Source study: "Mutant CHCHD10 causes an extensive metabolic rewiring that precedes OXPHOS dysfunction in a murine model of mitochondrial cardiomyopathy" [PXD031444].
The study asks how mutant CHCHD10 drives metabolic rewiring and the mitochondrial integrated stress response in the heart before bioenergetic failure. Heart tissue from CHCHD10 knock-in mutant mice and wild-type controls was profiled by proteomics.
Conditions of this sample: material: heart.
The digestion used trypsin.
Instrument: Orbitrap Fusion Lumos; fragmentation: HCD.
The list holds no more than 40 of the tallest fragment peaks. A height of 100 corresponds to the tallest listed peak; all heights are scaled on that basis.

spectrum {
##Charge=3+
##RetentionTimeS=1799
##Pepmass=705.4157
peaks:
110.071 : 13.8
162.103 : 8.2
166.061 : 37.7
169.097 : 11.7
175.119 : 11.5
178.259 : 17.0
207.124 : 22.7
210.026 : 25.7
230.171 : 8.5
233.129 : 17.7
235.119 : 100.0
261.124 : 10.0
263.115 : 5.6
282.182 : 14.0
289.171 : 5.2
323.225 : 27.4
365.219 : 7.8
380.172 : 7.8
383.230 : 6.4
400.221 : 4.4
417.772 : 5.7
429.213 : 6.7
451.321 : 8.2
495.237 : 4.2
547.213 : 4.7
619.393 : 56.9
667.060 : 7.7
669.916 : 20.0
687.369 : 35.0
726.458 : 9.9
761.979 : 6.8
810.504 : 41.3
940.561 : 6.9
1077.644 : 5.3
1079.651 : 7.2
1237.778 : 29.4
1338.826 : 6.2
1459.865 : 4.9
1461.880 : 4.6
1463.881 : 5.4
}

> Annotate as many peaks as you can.
110.07 -> immonium H; 169.10 -> int PA; 207.12 -> a2; 233.13 -> int PY-CO; 235.12 -> b2; 261.12 -> int PY; 282.18 -> int PAL; 383.23 -> int PALT; 429.21 -> int PYPA; 451.32 -> y1; 495.24 -> b4; 619.39 -> y5^2; 669.92 -> y6^2; 726.46 -> y7^2; 761.98 -> y8^2; 810.50 -> y9^2; 940.56 -> y11^2; 1237.78 -> y5; 1338.83 -> y6

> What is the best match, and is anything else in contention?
{"PHPYPALTPEQK[TMTpro]K[TMTpro]": "confident"}

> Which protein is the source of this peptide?
Fructose-bisphosphate aldolase A (Aldoa, P05064), residues 2 to 14.

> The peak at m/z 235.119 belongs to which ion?
The peak at m/z 235.119 is the ion b2, which here means the first 2 residues (PH), charge 1+.

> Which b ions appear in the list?
b2 and b4.